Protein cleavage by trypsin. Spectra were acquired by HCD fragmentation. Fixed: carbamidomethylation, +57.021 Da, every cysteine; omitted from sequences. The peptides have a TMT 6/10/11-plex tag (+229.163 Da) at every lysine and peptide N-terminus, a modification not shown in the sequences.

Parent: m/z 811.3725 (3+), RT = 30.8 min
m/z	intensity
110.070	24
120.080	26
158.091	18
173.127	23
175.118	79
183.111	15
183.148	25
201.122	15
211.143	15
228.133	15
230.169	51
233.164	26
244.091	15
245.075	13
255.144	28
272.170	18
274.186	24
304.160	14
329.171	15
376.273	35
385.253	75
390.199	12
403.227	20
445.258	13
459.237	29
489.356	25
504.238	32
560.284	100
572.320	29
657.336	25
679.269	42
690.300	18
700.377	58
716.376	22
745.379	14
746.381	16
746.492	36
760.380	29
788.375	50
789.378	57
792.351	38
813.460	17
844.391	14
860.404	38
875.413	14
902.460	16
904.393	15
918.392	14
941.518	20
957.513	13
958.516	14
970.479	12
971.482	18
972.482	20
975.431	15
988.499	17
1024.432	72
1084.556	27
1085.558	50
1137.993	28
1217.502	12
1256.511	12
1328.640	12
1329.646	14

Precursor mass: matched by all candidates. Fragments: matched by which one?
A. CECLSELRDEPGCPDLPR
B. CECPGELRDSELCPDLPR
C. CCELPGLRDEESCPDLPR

C, that is, CCELPGLRDEESCPDLPR.

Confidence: 0.99
Fragment ions:
- 158.091: y1-NH3
- 175.118: y1
- 230.169: cleaved tag
- 255.144: y2-NH3
- 272.170: y2
- 385.253: y3
- 390.199: b1
- 679.269: b3
- 792.351: b4
- 844.391: y7
- 918.392: b13 2+
- 1024.432: b15 2+
- 1217.502: y10